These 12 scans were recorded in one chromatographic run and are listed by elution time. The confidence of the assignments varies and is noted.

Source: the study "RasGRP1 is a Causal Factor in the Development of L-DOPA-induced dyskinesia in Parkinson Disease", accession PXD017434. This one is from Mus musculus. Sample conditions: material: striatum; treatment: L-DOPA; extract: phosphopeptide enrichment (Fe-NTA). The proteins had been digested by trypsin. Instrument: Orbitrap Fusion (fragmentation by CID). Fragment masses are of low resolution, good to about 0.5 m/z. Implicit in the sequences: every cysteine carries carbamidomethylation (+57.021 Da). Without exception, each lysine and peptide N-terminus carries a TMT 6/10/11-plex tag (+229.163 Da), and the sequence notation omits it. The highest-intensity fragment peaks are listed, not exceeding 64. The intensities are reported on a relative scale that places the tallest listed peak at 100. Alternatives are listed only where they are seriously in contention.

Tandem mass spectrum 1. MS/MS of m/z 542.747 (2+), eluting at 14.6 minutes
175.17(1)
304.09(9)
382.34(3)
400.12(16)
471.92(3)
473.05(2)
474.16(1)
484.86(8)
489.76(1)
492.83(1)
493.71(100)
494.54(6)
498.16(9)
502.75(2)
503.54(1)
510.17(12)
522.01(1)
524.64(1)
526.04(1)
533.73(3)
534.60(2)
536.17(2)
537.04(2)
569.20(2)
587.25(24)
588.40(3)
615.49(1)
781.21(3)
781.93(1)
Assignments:
- 304.09: y2 +ER
- 587.25: y5 +PGE
- 498.16: b2 +TS[+79.9663]
- 781.21: b5 +PGE
- 569.20: y5-H2O
- 400.12: b2-H3PO4
- 493.71: precursor-H3PO4²⁺
- 533.73: precursor-H2O²⁺
- 588.40: y5 13C
What it could be:
1. TS[+79.9663]PGEER [uncertain, 50%]
Observed mass: 1083.479 Da

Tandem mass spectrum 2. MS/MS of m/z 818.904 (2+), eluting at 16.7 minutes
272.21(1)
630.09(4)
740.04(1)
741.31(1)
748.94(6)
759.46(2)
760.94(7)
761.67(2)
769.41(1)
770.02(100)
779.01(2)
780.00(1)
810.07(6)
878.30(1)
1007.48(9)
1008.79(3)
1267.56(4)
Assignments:
- 272.21: y2 +PR
- 759.46: b6
- 1267.56: b11-H3PO4
- 770.02: precursor-H3PO4²⁺
- 810.07: precursor-H2O²⁺
What it could be:
1. QASATAPGRES[+79.9663]PR [uncertain, 60%]
Observed mass: 1635.793 Da

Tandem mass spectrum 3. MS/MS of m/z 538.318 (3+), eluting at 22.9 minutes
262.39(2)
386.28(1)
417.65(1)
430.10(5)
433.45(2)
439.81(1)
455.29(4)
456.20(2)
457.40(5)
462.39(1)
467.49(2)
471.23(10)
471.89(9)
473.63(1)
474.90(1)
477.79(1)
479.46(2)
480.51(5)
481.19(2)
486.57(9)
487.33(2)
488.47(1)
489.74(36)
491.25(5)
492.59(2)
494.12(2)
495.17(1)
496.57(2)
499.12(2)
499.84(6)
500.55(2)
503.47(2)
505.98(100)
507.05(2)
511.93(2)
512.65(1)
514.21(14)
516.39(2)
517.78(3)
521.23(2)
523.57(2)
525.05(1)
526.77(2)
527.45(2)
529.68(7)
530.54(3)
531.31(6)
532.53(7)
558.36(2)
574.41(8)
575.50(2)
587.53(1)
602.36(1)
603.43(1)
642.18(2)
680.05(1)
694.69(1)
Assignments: -
What it could be: no peptide assigned
Observed mass: 1611.932 Da

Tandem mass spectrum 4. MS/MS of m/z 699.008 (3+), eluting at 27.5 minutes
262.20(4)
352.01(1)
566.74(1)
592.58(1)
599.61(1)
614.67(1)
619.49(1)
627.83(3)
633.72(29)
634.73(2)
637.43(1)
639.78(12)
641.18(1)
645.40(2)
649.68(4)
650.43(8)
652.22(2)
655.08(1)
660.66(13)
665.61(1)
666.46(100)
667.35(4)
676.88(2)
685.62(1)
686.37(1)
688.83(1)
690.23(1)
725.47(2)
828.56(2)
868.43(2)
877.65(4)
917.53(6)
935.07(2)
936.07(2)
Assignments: -
What it could be: no peptide assigned
Observed mass: 2094.002 Da

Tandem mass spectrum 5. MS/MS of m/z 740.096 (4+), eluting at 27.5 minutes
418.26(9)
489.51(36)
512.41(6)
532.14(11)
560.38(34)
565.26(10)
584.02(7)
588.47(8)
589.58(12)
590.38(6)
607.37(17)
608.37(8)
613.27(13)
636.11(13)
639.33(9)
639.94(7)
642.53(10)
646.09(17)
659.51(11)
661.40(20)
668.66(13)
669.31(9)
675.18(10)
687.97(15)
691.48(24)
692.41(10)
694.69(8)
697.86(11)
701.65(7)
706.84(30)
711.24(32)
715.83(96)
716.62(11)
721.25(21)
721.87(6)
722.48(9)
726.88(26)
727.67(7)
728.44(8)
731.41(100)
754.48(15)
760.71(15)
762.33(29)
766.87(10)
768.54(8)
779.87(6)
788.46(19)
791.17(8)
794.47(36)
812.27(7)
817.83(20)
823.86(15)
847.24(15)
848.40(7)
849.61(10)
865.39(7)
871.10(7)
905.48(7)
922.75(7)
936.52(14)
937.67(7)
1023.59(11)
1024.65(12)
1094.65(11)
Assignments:
- 418.26: y4
- 489.51: y5 +A
- 560.38: y6 +A
- 661.40: y7 +T
- 849.61: y9 +ST
- 936.52: y10 +S
- 1023.59: y11 +S
- 512.41: y11²⁺
- 1094.65: y12 +A
- 731.41: y15²⁺ +DAT[+79.9663]
- 589.58: y13-H3PO4²⁺ or b13-H3PO4³⁺
- 762.33: y8 or y21-H2O³⁺
- 715.83: precursor-H3PO4⁴⁺
- 937.67: y10 13C
What it could be:
1. HSDSGSDSKHDAT[+79.9663]ASSSTTAAATAR [outside chance, 30%]
2. HSDSGSDS[+79.9663]KHDATASSSTTAAATAR [outside chance, 20%]
3. HSDSGS[+79.9663]DSKHDATASSSTTAAATAR [outside chance, 15%]
4. HSDS[+79.9663]GSDSKHDATASSSTTAAATAR [outside chance, 10%]
Observed mass: 2956.355 Da

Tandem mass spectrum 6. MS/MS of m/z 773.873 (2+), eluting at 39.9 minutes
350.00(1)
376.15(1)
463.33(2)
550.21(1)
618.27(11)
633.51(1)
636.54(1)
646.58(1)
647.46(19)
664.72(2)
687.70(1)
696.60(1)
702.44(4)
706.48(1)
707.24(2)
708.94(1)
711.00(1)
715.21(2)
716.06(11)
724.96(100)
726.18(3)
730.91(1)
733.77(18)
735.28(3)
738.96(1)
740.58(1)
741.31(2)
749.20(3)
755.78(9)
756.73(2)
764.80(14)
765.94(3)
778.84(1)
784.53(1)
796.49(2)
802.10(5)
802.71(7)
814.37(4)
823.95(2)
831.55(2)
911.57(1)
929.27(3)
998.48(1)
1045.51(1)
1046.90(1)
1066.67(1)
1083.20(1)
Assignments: -
What it could be: no reliable match
Observed mass: 1545.731 Da

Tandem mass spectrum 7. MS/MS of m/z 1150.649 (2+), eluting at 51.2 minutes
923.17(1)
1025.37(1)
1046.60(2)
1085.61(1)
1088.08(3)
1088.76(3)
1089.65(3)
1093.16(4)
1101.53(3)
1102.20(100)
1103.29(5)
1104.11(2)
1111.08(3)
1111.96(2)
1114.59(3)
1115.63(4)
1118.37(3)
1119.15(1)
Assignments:
- 1088.76: y5
- 1114.59: b6-H3PO4
What it could be:
1. EVTKES[+79.9663]PKEEK [uncertain, 55%]
2. EVT[+79.9663]KESPKEEK [outside chance, 5%]
Observed mass: 2299.283 Da

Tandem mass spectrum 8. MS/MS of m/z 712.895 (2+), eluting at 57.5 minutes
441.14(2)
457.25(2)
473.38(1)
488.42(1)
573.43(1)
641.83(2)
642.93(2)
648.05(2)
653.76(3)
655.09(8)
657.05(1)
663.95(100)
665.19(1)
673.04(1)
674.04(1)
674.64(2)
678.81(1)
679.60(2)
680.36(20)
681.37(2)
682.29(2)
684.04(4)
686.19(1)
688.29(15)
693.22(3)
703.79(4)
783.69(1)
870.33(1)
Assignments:
- 663.95: precursor-H3PO4²⁺
- 703.79: precursor-H2O²⁺
What it could be:
1. RAPSTT[+79.9663]LTLR [outside chance, 15%]
2. RAPST[+79.9663]TLTLR [outside chance, 15%]
3. RAPSTTLT[+79.9663]LR [outside chance, 15%]
4. RAPS[+79.9663]TTLTLR [outside chance, 10%]
Observed mass: 1423.775 Da

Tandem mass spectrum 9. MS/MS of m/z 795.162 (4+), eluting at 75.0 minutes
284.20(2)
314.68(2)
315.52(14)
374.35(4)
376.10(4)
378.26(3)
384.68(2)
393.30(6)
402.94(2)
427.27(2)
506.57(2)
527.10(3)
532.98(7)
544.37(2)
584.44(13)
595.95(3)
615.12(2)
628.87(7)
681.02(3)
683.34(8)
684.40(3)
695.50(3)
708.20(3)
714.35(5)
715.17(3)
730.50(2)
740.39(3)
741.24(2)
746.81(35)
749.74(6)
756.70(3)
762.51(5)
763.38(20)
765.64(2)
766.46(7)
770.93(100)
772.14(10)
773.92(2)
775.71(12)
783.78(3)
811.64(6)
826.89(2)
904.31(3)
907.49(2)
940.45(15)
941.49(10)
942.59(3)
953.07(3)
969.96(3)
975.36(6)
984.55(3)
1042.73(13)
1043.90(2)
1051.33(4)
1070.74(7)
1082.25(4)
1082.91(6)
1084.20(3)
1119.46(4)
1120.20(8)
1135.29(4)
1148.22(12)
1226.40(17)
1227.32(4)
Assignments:
- 315.52: y3²⁺ +PRK
- 1119.46: y15²⁺
- 746.81: y15³⁺
- 374.35: b2 +GS
- 584.44: b4 +PI
- 683.34: b5 +V
- 811.64: b6 +Q
- 940.45: b7 +E
- 1148.22: b17²⁺
- 393.30: y5-H3PO4²⁺
- 1135.29: y16-H3PO4²⁺
- 1226.40: b19-H3PO4²⁺
- 770.93: precursor-H3PO4⁴⁺
- 684.40: b5 13C
- 941.49: b7 13C
What it could be:
1. GSPIVQEPEEASEPKEESS[+79.9663]PRK [probable, 85%]
2. GSPIVQEPEEASEPKEES[+79.9663]SPRK [outside chance, 10%]
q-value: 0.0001
Protein match: Ankyrin-2 (Ank2, Q8C8R3)
Protein's organism: Mus musculus
Observed mass: 3176.619 Da

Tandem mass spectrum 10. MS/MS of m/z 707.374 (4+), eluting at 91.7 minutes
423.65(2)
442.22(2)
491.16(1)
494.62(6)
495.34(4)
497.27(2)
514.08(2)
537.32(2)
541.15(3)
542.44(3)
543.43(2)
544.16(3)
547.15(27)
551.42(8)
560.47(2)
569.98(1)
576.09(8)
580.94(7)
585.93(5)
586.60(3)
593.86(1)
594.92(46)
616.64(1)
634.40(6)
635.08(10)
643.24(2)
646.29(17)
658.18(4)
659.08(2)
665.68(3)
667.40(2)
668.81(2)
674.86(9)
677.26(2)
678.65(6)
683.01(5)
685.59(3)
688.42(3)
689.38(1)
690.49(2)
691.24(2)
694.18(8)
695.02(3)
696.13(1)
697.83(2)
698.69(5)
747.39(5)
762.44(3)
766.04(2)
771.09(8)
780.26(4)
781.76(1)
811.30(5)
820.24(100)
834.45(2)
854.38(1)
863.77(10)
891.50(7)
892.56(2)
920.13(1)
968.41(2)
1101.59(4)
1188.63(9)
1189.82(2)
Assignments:
- 560.47: y3 +PSK
- 635.08: y7²⁺
- 820.24: y11²⁺
- 863.77: y12²⁺ +S
- 576.09: y12³⁺
- 747.39: b5
- 891.50: b7 +SG
- 1101.59: b9 +PL
- 1188.63: b10 +S
- 594.92: b10²⁺
- 634.40: b11-H2O²⁺
- 547.15: b3 or y11³⁺
- 646.29: b4 or y14³⁺
- 771.09: y11-H3PO4²⁺ or b14-H2O²⁺
- 892.56: b7 13C
- 1189.82: b10 13C
What it could be:
1. TESVTSGPLSPEGSPSKS[+79.9663]PSK [uncertain, 45%]
2. TESVTSGPLSPEGSPS[+79.9663]KSPSK [outside chance, 20%]
3. TESVTSGPLS[+79.9663]PEGSPSKSPSK [outside chance, 20%]
Protein match: Beta-adducin (Add2, Q9QYB8)
Protein's organism: Mus musculus
Observed mass: 2825.467 Da

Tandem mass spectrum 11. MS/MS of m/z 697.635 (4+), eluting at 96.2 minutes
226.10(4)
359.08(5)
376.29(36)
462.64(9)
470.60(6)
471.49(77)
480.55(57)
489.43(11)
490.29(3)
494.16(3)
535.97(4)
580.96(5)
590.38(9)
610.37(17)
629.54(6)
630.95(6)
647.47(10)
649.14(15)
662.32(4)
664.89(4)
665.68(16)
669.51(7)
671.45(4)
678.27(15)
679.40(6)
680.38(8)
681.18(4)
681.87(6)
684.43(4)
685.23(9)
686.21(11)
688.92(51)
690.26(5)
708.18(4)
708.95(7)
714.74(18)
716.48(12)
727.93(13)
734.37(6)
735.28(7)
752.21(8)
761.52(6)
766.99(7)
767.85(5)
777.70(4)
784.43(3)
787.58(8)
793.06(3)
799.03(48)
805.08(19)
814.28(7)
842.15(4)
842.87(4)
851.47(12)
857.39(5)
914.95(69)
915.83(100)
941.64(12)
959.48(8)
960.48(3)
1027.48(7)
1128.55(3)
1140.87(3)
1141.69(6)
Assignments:
- 376.29: y1 +K
- 489.43: y2 +L
- 590.38: y3 +T
- 647.47: y4 +G
- 959.48: y7 +PQS
- 480.55: y7²⁺
- 686.21: b10²⁺
- 914.95: b14²⁺
- 1027.48: b16²⁺ +PQ
- 716.48: y5-H2O
- 941.64: y7-H2O
- 471.49: y2-H2O or a3
- 490.29: y2 13C
- 960.48: y7 13C
What it could be:
1. TPALS[+79.9663]PQRPLTTQQPQSGTLK [uncertain, 55%]
2. T[+79.9663]PALSPQRPLTTQQPQSGTLK [outside chance, 35%]
Protein match: Synapsin-2 (Syn2, Q64332)
Protein's organism: Mus musculus
Observed mass: 2786.511 Da

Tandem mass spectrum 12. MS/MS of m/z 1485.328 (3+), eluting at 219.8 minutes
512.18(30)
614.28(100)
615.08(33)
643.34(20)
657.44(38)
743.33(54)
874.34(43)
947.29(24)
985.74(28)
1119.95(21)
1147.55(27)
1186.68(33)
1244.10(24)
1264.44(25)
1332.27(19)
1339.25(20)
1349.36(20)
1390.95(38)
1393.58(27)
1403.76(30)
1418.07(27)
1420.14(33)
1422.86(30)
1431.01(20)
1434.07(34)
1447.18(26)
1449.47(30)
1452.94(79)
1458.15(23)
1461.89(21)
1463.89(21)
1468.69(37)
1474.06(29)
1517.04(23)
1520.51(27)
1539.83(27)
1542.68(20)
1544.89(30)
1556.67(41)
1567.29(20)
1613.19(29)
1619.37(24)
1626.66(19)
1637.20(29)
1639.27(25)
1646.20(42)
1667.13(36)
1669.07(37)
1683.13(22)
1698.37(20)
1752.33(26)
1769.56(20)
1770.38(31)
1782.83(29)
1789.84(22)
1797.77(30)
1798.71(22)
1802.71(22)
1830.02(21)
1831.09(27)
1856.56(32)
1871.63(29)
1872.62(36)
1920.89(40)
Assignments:
- 614.28: y6
- 743.33: y7 +E
- 874.34: y8 +M
- 1147.55: y11 +DSA
- 1831.09: y17
- 1264.44: y24²⁺
- 1458.15: y27²⁺ +EEE
- 643.34: b5
- 1186.68: b10
- 1539.83: b13 +S[+79.9663]GE
- 1797.77: b15 +EE
- 1856.56: b33²⁺
- 1920.89: b34²⁺ +E
- 1434.07: b26-H3PO4²⁺
- 1474.06: b26-H2O²⁺
- 1393.58: y26²⁺ or b12-NH3
- 1452.94: precursor-H3PO4³⁺
- 615.08: y6 13C
- 1798.71: b15 13C
What it could be:
1. DVAGASWGNVS[+79.9663]GEEEEEEDGPAVLVEQLTDSAMEPTGPSR [uncertain, 45%]
2. DVAGAS[+79.9663]WGNVSGEEEEEEDGPAVLVEQLTDSAMEPTGPSR [outside chance, 35%]
3. DVAGASWGNVSGEEEEEEDGPAVLVEQLT[+79.9663]DSAMEPTGPSR [outside chance, 5%]
Protein match: Guanine nucleotide-binding protein-like 1 (Gnl1, P36916)
Protein's organism: Mus musculus
Observed mass: 4452.962 Da